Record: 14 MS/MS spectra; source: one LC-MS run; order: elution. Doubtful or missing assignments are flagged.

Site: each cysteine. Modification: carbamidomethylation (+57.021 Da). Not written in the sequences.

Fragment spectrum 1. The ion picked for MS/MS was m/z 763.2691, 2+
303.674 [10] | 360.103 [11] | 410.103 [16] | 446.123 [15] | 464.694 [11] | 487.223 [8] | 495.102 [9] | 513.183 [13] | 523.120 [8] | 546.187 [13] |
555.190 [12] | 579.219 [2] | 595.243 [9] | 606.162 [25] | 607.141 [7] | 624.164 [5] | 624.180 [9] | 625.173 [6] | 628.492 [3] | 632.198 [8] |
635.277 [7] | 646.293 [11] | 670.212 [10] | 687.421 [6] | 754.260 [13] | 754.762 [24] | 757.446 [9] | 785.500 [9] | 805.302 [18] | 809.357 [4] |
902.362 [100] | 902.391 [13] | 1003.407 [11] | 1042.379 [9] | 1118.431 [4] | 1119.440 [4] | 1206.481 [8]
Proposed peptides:
1. CCSDTPPEDCER 90%
Modifications: only the fixed ones
Peaks accounted for: 523.120 = b4, 579.219 = y4, 606.162 = b5-H2O, 624.180 = b5, 754.260 = parent-H2O++, 754.762 = parent-NH3++, 805.302 = y6, 902.362 = y7, 1003.407 = y8, 1118.431 = y9, 1119.440 = y9 isotope

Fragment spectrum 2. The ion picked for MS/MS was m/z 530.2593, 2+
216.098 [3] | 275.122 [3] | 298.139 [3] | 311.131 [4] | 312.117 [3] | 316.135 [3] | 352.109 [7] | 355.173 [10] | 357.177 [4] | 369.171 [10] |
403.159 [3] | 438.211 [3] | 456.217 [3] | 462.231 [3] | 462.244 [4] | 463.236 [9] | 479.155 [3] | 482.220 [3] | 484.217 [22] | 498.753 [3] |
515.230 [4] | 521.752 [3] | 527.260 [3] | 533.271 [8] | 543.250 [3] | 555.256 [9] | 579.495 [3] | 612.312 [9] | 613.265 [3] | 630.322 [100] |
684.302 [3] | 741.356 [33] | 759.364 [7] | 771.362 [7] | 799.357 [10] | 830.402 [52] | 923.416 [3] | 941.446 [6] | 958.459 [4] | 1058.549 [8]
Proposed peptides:
1. TQAEPAWEK 99%
Modifications: none
Peaks accounted for: 298.139 = internal AEP, 355.173 = internal PAW, 462.231 = y3, 484.217 = internal EPAW, 533.271 = y4, 612.312 = y5-H2O, 630.322 = y5, 741.356 = y6-H2O, 759.364 = y6, 830.402 = y7, 958.459 = y8

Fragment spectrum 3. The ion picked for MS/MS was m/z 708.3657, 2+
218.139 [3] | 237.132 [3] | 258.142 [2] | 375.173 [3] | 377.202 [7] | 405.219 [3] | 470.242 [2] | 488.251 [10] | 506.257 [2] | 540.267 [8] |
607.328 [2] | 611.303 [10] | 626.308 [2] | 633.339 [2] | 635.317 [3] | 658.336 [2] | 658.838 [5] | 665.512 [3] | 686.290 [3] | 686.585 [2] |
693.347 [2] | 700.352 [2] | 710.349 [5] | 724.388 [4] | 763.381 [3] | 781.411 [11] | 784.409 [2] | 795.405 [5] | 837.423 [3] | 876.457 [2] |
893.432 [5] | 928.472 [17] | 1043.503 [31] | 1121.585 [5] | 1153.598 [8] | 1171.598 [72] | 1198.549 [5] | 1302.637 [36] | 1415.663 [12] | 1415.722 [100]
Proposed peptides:
1. IMKDFGLAYTEK 99%
Modifications: none
Peaks accounted for: 258.142 = y2-H2O, 377.202 = y3, 470.242 = b4-H2O, 488.251 = b4, 540.267 = y4, 607.328 = a5, 611.303 = y5, 626.308 = b11-H2O++, 635.317 = b5, 724.388 = y6, 781.411 = y7, 876.457 = b8, 928.472 = y8, 1043.503 = y9, 1153.598 = y10-H2O, 1171.598 = y10, 1302.637 = y11, 1415.722 = parent

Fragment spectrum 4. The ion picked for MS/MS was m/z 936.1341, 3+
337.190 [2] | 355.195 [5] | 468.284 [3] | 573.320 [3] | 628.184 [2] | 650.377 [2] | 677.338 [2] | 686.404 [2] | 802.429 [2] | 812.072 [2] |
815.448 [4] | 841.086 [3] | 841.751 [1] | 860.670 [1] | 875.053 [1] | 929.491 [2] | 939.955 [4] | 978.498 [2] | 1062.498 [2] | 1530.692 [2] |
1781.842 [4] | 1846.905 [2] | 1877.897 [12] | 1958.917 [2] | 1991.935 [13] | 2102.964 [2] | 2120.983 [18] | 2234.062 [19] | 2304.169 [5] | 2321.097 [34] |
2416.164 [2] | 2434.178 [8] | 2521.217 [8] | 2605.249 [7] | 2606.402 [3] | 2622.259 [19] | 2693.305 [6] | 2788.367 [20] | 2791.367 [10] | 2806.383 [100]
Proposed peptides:
1. LATSLSLENPHIEGNHDSTISLNTDK 90%
Modifications: none
Peaks accounted for: 355.195 = b4-H2O, 468.284 = b5-H2O, 573.320 = b6, 677.338 = y6, 686.404 = b7, 815.448 = b8, 929.491 = b9, 978.498 = y9, 1530.692 = y14, 1877.897 = y17, 1991.935 = y18, 2102.964 = y19-H2O, 2120.983 = y19, 2234.062 = y20, 2321.097 = y21, 2416.164 = y22-H2O, 2434.178 = y22, 2521.217 = y23, 2605.249 = y24-NH3, 2622.259 = y24, 2693.305 = y25, 2806.383 = parent

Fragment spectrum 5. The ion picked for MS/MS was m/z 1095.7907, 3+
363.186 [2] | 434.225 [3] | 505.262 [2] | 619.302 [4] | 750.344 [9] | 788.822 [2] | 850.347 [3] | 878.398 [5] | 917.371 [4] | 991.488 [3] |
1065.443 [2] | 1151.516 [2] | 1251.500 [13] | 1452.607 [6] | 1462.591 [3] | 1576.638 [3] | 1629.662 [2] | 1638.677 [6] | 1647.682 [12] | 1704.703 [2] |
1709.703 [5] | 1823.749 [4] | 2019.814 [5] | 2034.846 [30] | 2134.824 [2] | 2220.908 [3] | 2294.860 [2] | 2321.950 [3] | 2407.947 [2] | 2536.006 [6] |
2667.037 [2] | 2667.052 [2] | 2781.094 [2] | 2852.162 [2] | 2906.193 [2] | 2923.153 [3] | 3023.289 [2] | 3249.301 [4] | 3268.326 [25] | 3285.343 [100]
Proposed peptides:
1. FDYTHWNTGEPNNAGEGEDCLQMNAASEK 99%
Modifications: only the fixed ones
Peaks accounted for: 363.186 = y3, 434.225 = y4, 505.262 = y5, 619.302 = y6, 750.344 = y7, 788.822 = b13++, 850.347 = b6, 878.398 = y8, 917.371 = b16++, 991.488 = y9, 1065.443 = b8, 1151.516 = y10, 1251.500 = b10, 1452.607 = y13, 1462.591 = b12, 1576.638 = b13, 1629.662 = b14-H2O, 1638.677 = y15, 1647.682 = b14, 1704.703 = b15, 1709.703 = y16, 1823.749 = y17, 2019.814 = b18, 2034.846 = y19, 2134.824 = b19, 2220.908 = y21, 2294.860 = b20, 2321.950 = y22, 2407.947 = b21, 2536.006 = b22, 2667.052 = b23, 2781.094 = b24, 2852.162 = b25, 2923.153 = b26, 3023.289 = y27, 3285.343 = parent

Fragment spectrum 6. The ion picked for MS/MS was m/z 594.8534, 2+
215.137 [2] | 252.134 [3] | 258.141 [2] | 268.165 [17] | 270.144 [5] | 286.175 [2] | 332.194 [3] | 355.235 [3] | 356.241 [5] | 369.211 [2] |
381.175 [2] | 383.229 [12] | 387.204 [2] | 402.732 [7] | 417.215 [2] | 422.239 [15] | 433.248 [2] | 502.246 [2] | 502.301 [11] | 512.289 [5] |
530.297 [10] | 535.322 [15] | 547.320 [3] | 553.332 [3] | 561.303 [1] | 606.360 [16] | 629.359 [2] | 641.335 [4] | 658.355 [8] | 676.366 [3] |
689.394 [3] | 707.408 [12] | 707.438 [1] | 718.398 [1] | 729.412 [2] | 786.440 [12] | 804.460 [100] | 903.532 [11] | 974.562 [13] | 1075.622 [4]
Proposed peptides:
1. LTAVPTALFQK 99%
Modifications: none
Peaks accounted for: 215.137 = b2, 252.134 = internal PTA-H2O, 258.141 = y2-NH3, 268.165 = b3-H2O, 270.144 = internal PTA, 286.175 = b3, 332.194 = internal ALF, 369.211 = internal TAVP, 383.229 = internal PTAL, 402.732 = y7++, 422.239 = y3, 530.297 = internal PTALF, 535.322 = y4, 606.360 = y5, 658.355 = internal PTALFQ, 689.394 = y6-H2O, 707.408 = y6, 786.440 = y7-H2O, 804.460 = y7, 903.532 = y8, 974.562 = y9, 1075.622 = y10

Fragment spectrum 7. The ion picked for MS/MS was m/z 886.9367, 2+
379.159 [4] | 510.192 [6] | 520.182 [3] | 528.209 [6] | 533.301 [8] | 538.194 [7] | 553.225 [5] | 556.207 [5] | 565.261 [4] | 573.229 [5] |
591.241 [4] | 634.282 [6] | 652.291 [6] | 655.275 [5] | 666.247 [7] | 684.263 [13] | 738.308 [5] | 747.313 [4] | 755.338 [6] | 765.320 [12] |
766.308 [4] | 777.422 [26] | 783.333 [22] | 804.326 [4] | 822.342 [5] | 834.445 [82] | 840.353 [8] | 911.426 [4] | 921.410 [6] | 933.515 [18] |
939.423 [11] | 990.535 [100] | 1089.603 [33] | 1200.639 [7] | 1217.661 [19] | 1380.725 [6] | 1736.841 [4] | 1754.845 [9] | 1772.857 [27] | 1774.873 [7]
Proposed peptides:
1. MSSSYQVGVGPFGSITR 99%
Modifications: none
Peaks accounted for: 379.159 = internal SYQ, 528.209 = a5, 533.301 = y5, 538.194 = b5-H2O, 556.207 = b5, 666.247 = b6-H2O, 684.263 = b6, 755.338 = a7, 765.320 = b7-H2O, 766.308 = b7-NH3, 777.422 = y7, 783.333 = b7, 822.342 = b8-H2O, 834.445 = y8, 840.353 = b8, 911.426 = a9, 921.410 = b9-H2O, 933.515 = y9, 939.423 = b9, 990.535 = y10, 1089.603 = y11, 1200.639 = y12-NH3, 1217.661 = y12, 1380.725 = y13, 1772.857 = parent

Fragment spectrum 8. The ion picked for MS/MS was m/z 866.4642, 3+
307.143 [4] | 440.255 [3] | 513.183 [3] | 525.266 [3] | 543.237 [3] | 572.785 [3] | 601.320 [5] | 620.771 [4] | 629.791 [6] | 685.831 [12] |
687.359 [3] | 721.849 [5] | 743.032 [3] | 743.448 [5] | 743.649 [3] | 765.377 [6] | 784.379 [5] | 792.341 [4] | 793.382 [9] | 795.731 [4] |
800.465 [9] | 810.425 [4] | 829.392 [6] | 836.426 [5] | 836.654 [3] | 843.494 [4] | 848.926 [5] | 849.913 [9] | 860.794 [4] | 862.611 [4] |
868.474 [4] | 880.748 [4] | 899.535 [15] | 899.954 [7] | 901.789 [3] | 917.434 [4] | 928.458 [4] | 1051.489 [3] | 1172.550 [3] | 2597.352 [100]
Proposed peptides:
1. AYHSHLHAPQDIASGLVGPLIICK 90%
Modifications: only the fixed ones
Peaks accounted for: 307.143 = y2, 525.266 = internal PQDIA, 620.771 = b11-NH3++, 685.831 = b12++, 743.448 = y6, 784.379 = b15-H2O++, 793.382 = b15++, 800.465 = y7, 849.913 = b16++, 899.535 = y8, 917.434 = b8, 2597.352 = parent

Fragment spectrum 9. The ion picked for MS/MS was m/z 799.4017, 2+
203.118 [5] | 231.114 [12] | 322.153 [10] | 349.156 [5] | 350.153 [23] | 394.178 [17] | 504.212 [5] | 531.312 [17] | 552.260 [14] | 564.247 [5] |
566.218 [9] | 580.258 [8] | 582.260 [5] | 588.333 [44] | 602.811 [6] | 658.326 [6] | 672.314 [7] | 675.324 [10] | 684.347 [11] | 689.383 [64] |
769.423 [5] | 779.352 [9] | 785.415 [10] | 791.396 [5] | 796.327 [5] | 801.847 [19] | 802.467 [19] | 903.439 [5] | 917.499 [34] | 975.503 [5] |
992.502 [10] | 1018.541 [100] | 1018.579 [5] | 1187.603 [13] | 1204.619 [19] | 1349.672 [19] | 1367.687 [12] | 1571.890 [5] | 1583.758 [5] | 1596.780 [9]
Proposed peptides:
1. MVYWTDITGPSISK 99%
Modifications: none
Peaks accounted for: 203.118 = a2, 231.114 = b2, 394.178 = b3, 531.312 = y5, 552.260 = a4, 580.258 = b4, 588.333 = y6, 602.811 = y11++, 684.347 = y12++, 689.383 = y7, 796.327 = b6, 802.467 = y8, 917.499 = y9, 1018.541 = y10, 1187.603 = y11-NH3, 1204.619 = y11, 1349.672 = y12-H2O, 1367.687 = y12

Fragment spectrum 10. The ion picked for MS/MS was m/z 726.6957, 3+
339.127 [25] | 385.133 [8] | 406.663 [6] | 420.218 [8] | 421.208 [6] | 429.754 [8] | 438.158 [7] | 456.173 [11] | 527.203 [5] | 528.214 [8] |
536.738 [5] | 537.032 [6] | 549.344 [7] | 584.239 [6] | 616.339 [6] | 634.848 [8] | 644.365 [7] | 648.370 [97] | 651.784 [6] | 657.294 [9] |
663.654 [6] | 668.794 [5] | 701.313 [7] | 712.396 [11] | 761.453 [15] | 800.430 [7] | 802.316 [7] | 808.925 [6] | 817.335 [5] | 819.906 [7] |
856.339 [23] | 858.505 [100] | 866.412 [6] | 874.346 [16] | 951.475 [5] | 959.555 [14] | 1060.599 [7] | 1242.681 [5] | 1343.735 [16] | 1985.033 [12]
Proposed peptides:
1. ETGDAAGNTGPFTTPIPLQYK 90%
Modifications: none
Peaks accounted for: 385.133 = b4-H2O, 421.208 = y3-NH3, 429.754 = y7++, 456.173 = b5-H2O, 527.203 = b6-H2O, 648.370 = y5, 712.396 = internal PIPLQY, 761.453 = y6, 808.925 = y15-NH3++, 817.335 = b9, 856.339 = b10-H2O, 858.505 = y7, 874.346 = b10, 959.555 = y8, 1060.599 = y9, 1343.735 = y12-H2O

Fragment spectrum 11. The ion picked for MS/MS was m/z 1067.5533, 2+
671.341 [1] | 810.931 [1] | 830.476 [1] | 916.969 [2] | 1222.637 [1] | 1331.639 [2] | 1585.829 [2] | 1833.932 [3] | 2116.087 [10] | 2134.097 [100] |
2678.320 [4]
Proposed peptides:
1. EVAVDGVELHLVEDALNSPK 60%
Peaks accounted for: 810.931 = y15++, 1222.637 = y11, 2134.097 = parent

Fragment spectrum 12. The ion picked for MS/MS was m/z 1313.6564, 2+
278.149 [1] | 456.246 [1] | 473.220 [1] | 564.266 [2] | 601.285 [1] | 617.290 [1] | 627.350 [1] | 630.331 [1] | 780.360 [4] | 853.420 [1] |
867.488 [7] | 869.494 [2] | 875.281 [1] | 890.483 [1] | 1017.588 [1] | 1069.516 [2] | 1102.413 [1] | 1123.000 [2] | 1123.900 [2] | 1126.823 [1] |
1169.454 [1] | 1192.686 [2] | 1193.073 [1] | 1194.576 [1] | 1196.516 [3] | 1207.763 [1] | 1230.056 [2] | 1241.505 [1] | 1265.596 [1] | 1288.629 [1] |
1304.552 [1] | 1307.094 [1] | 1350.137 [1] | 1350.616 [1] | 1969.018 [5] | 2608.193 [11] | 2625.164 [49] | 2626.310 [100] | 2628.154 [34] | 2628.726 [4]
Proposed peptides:
1. IQDVGLLQPAGVTVYEYYAQENR 60%
Peaks accounted for: 456.246 = b4, 617.290 = y5, 780.360 = y6, 867.488 = b8, 1017.588 = b10-H2O, 1193.073 = y21++, 2626.310 = parent

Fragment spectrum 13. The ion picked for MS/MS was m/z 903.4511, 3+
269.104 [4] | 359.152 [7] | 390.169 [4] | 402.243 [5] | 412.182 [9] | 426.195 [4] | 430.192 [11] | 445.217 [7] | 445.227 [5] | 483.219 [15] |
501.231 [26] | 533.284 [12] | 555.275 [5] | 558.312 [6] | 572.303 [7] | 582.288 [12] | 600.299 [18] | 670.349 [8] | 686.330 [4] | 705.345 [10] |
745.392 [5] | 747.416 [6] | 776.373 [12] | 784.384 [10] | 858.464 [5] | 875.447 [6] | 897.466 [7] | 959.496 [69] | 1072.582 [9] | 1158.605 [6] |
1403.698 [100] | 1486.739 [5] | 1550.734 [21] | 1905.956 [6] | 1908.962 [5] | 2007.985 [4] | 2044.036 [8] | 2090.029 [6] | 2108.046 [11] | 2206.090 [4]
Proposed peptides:
1. TADMADLLKQMWFLM(ox)TIEMYKL 55%
2. SARSRPGYYSQEVNKAVWEVPER 5%
The fragments do not clearly separate these candidates.
Peaks accounted for (top candidate): 776.373 = b13++, 897.466 = y7, 959.496 = b9, 2007.985 = b17-H2O

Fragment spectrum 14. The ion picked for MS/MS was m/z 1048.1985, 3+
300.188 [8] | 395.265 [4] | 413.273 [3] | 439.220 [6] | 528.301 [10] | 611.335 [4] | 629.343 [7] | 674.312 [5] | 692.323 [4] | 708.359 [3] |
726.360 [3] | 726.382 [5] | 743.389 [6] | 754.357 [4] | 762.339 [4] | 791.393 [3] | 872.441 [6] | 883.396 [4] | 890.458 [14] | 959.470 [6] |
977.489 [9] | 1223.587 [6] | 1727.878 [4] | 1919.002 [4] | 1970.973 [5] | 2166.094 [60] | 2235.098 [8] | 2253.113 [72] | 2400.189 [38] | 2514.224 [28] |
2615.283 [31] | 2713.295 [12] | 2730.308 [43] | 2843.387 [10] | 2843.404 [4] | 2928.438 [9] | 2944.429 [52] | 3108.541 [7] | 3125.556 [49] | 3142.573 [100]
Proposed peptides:
1. VVTLDTNFSPVNQLYNIVELEDVNHNR 99%
Modifications: none
Peaks accounted for: 300.188 = b3, 395.265 = b4-H2O, 413.273 = b4, 528.301 = b5, 611.335 = b6-H2O, 629.343 = b6, 726.360 = y12++, 743.389 = b7, 754.357 = y6, 872.441 = b8-H2O, 883.396 = y7, 890.458 = b8, 959.470 = b9-H2O, 977.489 = b9, 1727.878 = y14, 1919.002 = b17, 2166.094 = y18, 2235.098 = y19-H2O, 2253.113 = y19, 2400.189 = y20, 2514.224 = y21, 2615.283 = y22, 2713.295 = y23-NH3, 2730.308 = y23, 2843.404 = y24, 2944.429 = y25, 3142.573 = parent

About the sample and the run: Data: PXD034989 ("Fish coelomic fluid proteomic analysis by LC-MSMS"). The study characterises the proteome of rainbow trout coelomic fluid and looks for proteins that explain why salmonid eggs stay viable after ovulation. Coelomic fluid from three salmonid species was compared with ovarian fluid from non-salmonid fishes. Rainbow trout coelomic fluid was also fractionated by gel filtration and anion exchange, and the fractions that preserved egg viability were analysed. The digesting enzyme was trypsin. Acquisition instrument: timsTOF Pro.